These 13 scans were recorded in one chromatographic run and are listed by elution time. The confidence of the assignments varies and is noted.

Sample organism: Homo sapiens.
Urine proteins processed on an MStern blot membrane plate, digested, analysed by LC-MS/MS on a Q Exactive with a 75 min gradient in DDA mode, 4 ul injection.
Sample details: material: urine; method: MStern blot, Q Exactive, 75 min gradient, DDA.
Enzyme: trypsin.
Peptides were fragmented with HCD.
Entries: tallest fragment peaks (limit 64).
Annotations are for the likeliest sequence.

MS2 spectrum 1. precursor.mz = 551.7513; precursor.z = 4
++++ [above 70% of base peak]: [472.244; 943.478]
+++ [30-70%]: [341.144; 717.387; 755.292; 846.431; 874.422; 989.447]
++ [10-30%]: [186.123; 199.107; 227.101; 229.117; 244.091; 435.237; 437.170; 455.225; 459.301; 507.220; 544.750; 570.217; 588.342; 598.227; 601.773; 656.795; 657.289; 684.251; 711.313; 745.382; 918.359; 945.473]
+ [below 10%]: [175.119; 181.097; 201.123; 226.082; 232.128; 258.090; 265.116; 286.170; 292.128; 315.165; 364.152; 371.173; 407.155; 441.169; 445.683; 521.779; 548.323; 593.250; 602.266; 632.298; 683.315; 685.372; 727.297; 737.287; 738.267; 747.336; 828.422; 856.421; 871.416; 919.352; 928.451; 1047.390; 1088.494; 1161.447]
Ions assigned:
y1 175.119
y4 459.301
y5 588.342
y6 717.387
y7 846.431
y8 943.478
y8^2+ 472.244
y8^3+ 315.165
y9^2+ 521.779
b4 441.169
b5 570.217
b6 684.251
b7 755.292
b8 918.359
b9 1047.390
b10 1161.447
y7-H2O 828.422
b7-H2O 737.287
b7-NH3 738.267
a7 727.297
GK internal 186.123
PE-CO internal 199.107
EN-H2O internal 226.082
PE internal 227.101
EN internal 244.091
AYE internal 364.152
YEN internal 407.155
Likeliest peptide: SSEHENAYENVPEEEGKVR isolated at M+1 (prob. 75%) / SSEHENAYEN(deam)VPEEEGKVR (prob. 10%)
The extra dalton could be deamidation or an isotope peak.
Likely interfering peptide: PGADPC(cam)LYQNGGC(cam)EHIC(cam)KK (4+, m/z 551.75): b4 341.144, y3 435.237, y4 548.323, b6 598.227, b7 711.313, y9 1088.494

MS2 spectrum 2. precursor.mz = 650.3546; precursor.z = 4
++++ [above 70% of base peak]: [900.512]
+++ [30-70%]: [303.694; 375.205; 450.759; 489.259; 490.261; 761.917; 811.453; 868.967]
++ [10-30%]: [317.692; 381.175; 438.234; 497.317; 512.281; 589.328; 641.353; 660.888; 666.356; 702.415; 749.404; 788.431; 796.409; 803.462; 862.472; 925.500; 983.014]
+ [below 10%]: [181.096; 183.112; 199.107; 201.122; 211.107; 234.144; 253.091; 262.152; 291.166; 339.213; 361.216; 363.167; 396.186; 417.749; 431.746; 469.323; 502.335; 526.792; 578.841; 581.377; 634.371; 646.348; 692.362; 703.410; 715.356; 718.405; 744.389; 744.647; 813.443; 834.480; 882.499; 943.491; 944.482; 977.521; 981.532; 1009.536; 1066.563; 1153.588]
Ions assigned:
y5 581.377
y11^2+ 660.888
y12^2+ 718.405
y13^2+ 761.917
y14^2+ 811.453
y15^2+ 868.967
y16^2+ 925.500
y17^2+ 983.014
b4 497.317
b5 634.371
b5^2+ 317.692
b6 749.404
b6^2+ 375.205
b7^2+ 431.746
b8 977.521
b8^2+ 489.259
b17^2+ 1009.536
a4 469.323
Likeliest peptide: LRNLHDLDVSDNQLERVPPVIR (prob. 90%)

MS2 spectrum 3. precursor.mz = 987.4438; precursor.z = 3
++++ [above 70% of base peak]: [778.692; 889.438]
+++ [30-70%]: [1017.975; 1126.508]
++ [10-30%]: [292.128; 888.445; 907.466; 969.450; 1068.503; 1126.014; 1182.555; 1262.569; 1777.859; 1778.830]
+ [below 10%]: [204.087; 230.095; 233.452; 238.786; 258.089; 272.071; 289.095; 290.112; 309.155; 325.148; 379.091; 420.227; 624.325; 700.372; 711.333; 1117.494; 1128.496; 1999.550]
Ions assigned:
y3 420.227
y8 907.466
y15 1777.859
y15^2+ 889.438
y16^2+ 969.450
y17^2+ 1017.975
y18^2+ 1068.503
y19^2+ 1126.014
y20^2+ 1182.555
y21^2+ 1262.569
y19-NH3^2+ 1117.494
b3-H2O 290.112
PC(cam)-CO internal 230.095
PC(cam) internal 258.089
QC(cam) internal 289.095
YQ internal 292.128
PPN internal 309.155
y19^2+ M+1 1126.508
Likeliest peptide: GSYQC(cam)IDTPC(cam)PPNYQRDPVSGFC(cam)LK isolated at M+1 (prob. 90%)

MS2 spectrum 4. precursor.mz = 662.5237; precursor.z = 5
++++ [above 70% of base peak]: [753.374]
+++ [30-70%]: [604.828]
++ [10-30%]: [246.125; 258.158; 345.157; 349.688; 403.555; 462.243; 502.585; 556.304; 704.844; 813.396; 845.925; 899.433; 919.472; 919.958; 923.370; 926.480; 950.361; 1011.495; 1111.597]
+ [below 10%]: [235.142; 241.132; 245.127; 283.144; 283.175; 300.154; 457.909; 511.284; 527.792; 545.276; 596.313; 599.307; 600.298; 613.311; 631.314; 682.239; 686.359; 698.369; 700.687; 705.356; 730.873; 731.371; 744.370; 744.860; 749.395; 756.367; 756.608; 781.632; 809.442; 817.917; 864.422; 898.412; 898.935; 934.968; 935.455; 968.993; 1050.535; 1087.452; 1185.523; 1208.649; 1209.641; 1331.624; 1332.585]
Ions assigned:
y9^2+ 545.276
y11^2+ 631.314
y12^2+ 704.844
y13^2+ 753.374
y13^3+ 502.585
y15^2+ 845.925
y16^2+ 919.472
y16^3+ 613.311
y17^2+ 968.993
y18^2+ 1050.535
y18^3+ 700.687
y13-H2O^2+ 744.370
y13-NH3^2+ 744.860
a2 258.158
GKP internal 283.175
TPT internal 300.154
Likeliest peptide: WVGADHADDIQYVFGKPFATPTGYRPQDR isolated at M+1 (prob. 90%)

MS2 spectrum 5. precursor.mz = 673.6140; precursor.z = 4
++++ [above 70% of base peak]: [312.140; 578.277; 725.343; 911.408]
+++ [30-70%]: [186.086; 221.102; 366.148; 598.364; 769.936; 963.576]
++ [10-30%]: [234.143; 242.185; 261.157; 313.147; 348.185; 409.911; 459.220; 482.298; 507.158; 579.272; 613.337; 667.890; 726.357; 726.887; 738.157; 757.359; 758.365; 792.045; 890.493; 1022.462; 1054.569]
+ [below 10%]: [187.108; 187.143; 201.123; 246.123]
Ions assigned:
y2 234.143
y3 348.185
y5 578.277
y6 725.343
y7 911.408
b2 186.086
b5 613.337
b13^2+ 769.936
b15^2+ 890.493
y4-H2O 459.220
y8-NH3 1022.462
IK internal 242.185
Likeliest peptide: ANIKWVKENKEVVLQWFTENSK isolated at M+1 (prob. 90%)

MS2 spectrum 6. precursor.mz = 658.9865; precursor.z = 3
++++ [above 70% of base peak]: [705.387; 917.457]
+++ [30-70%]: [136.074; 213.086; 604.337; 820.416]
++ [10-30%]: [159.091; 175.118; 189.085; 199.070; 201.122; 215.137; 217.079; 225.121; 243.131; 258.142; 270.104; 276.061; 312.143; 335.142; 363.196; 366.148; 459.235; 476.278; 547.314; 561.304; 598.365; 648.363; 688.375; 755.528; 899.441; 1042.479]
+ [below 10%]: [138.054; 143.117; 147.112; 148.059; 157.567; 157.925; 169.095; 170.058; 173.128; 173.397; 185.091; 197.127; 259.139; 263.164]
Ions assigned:
y1 175.118
y3 363.196
y4 476.278
y5 547.314
y6 604.337
y7 705.387
y8 820.416
y9 917.457
y9^2+ 459.235
b2 217.079
y2-NH3 259.139
y9-H2O 899.441
b2-H2O 199.070
b3-H2O 270.104
a2 189.085
IS-CO internal 173.128
PD-CO internal 185.091
IS internal 201.122
PD internal 213.086
LE-CO internal 215.137
LE-H2O internal 225.121
LE internal 243.131
immonium W 159.091
Likeliest peptide: DTAN(deam)WLEINPDTGAISTR (prob. 55%) / DTANWLEIN(deam)PDTGAISTR (prob. 40%)
These differ only in where the modification sits.

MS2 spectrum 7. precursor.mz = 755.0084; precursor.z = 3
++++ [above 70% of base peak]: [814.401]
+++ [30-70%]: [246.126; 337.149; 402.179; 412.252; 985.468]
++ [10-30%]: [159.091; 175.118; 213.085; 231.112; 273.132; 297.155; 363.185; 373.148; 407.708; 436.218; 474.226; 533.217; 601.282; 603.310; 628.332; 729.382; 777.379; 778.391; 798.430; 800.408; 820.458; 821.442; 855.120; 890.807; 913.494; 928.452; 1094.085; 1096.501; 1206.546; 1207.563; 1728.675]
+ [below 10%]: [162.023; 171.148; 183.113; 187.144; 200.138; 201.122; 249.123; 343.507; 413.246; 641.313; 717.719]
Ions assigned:
y1 175.118
y5 603.310
y7 814.401
y7^2+ 407.708
y8 928.452
y9 985.468
y12^2+ 641.313
b3 402.179
b4 533.217
y10-NH3 1096.501
a2 246.126
PAQ internal 297.155
immonium W 159.091
Likeliest peptide: C(cam)IQMWFDPAQGNPNEEVAR isolated at M+1 (prob. 90%)

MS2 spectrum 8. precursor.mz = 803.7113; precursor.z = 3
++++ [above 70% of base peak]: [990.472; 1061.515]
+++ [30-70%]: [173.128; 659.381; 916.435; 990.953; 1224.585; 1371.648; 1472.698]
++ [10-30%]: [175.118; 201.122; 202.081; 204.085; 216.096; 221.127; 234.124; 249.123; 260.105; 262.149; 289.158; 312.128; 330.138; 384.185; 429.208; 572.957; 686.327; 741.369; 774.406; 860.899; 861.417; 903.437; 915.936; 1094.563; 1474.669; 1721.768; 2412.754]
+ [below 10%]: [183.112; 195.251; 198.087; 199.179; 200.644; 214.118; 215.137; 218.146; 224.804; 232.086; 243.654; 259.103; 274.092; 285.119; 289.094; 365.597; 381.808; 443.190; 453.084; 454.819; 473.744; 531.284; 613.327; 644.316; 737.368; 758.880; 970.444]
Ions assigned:
y1 175.118
y2 289.158
y4 531.284
y5 659.381
y6 774.406
y7 903.437
y8 990.472
y9 1061.515
y10 1224.585
y11 1371.648
y11^2+ 686.327
y12 1472.698
y14^2+ 860.899
b3 216.096
b4 330.138
b5 429.208
y15-H2O^2+ 915.936
y15-NH3^2+ 916.435
b3-H2O 198.087
b4-H2O 312.128
SN internal 202.081
NV internal 214.118
TF-CO internal 221.127
TF internal 249.123
GSN internal 259.103
MQ internal 260.105
Likeliest peptide: AGSNVMQTFTFYASEDKLENR isolated at M+1 (prob. 80%) / AGSNVMQ(deam)TFTFYASEDKLENR (prob. 10%)
The extra dalton could be deamidation or an isotope peak.

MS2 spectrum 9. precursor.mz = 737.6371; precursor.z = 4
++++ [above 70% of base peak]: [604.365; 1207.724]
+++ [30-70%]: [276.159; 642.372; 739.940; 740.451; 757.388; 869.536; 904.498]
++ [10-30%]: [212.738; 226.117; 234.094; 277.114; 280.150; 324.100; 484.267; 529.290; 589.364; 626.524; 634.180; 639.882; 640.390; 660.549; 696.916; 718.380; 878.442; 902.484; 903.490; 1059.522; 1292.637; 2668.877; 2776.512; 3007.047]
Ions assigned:
y4 529.290
y5 642.372
y7 869.536
y10 1207.724
y10^2+ 604.365
y11^2+ 639.882
y13^2+ 739.940
y23 2776.512
b9 1059.522
PQ internal 226.117
C(cam)Y internal 324.100
Likeliest peptide: GNDQVRFELSC(cam)YSLAPQIKVIAPWR (prob. 90%)

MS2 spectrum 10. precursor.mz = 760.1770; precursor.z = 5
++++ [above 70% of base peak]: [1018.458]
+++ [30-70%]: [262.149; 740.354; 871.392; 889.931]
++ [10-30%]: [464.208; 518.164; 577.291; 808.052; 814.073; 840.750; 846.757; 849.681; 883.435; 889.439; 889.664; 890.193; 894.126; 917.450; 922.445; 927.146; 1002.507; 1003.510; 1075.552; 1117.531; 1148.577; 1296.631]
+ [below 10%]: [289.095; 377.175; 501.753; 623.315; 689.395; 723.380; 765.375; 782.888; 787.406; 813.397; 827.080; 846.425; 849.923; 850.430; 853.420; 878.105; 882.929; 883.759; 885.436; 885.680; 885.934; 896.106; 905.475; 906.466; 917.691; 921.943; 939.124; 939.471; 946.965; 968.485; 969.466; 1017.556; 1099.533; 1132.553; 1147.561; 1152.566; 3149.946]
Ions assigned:
y2 262.149
y3 377.175
y4 464.208
y5 577.291
y6 740.354
y7 871.392
y8 1018.458
y9 1117.531
y10^2+ 623.315
y15^2+ 882.929
y16^2+ 946.965
y17^2+ 1003.510
y19^2+ 1147.561
y19^3+ 765.375
y21^3+ 827.080
C(cam)Q internal 289.095
Likeliest peptide: LEC(cam)GANDMKVSLGKC(cam)QLKSLGFDKVFMYLSDSR (prob. 90%)

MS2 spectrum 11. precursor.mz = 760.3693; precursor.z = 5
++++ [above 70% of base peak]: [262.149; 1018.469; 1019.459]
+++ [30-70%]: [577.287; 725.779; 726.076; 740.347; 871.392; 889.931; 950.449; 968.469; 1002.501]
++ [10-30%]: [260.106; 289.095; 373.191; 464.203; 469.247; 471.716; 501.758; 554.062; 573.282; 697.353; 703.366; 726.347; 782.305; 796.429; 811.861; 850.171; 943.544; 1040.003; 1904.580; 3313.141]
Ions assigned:
y2 262.149
y4 464.203
y5 577.287
y6 740.347
y7 871.392
y8 1018.469
C(cam)GA internal 289.095
Likeliest peptide: LEC(cam)GAN(deam)DMKVSLGKC(cam)QLKSLGFDKVFMYLSDSR (prob. 25%) / LEC(cam)GANDMKVSLGKC(cam)Q(deam)LKSLGFDKVFMYLSDSR (prob. 20%) / LEC(cam)GANDMKVSLGKC(cam)QLKSLGFDKVFMYLSDSR isolated at M+1 (prob. 15%)

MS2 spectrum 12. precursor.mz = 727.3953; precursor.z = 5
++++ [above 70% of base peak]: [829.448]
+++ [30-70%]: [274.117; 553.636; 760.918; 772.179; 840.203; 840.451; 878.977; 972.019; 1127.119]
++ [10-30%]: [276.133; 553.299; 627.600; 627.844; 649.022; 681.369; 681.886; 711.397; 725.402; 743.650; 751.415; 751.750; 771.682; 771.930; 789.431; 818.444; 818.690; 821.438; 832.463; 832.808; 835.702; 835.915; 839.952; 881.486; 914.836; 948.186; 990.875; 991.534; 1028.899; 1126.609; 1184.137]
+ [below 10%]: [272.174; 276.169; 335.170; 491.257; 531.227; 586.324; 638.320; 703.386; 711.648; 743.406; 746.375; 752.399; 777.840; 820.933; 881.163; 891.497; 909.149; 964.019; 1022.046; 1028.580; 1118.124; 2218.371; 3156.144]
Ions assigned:
y11^2+ 681.886
y12^2+ 725.402
y13^2+ 760.918
y14^2+ 829.448
y14^3+ 553.299
y15^2+ 878.977
y15^3+ 586.324
y16^2+ 972.019
y17^3+ 681.369
y19^2+ 1126.609
y19^3+ 751.415
y20^3+ 789.431
y22^3+ 881.163
y23^3+ 914.836
y25^3+ 990.875
y26^3+ 1028.580
b3 276.133
y13-NH3^2+ 752.399
y14-NH3^2+ 820.933
y19-NH3^2+ 1118.124
b5-H2O 531.227
SW internal 274.117
FK internal 276.169
TFKN internal 491.257
y14^3+ M+1 553.636
y19^3+ M+1 751.750
y14-NH3^2+ M+1 821.438
y19^2+ M+1 1127.119
Likeliest peptide: AGFSWIEVTFKNPLVWVHASPEHVVVTRNRR isolated at M+1 (prob. 85%) / AGFSWIEVTFKN(deam)PLVWVHASPEHVVVTRNRR (prob. 5%)
The extra dalton could be deamidation or an isotope peak.

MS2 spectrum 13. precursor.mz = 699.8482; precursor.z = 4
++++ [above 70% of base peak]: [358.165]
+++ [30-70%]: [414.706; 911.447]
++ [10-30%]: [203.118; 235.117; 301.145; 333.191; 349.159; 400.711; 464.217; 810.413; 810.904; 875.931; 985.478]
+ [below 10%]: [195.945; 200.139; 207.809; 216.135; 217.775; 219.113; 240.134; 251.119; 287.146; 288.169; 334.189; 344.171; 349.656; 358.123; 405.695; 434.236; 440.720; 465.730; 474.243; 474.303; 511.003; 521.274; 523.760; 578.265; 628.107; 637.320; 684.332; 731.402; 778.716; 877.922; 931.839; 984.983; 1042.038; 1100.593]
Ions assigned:
y2 333.191
y3 434.236
y4 521.274
y5 684.332
y8 1100.593
y13^2+ 810.413
y14^2+ 875.931
y15^2+ 911.447
y16^2+ 984.983
b2 235.117
b4 464.217
b5^2+ 301.145
b6^2+ 358.165
b7^2+ 414.706
b9^2+ 523.760
b6-H2O^2+ 349.159
b6-NH3^2+ 349.656
FA internal 219.113
PTQHN internal 578.265
Likeliest peptide: HPTQHNLFAMSLFGDRIFYSTWK (prob. 99%)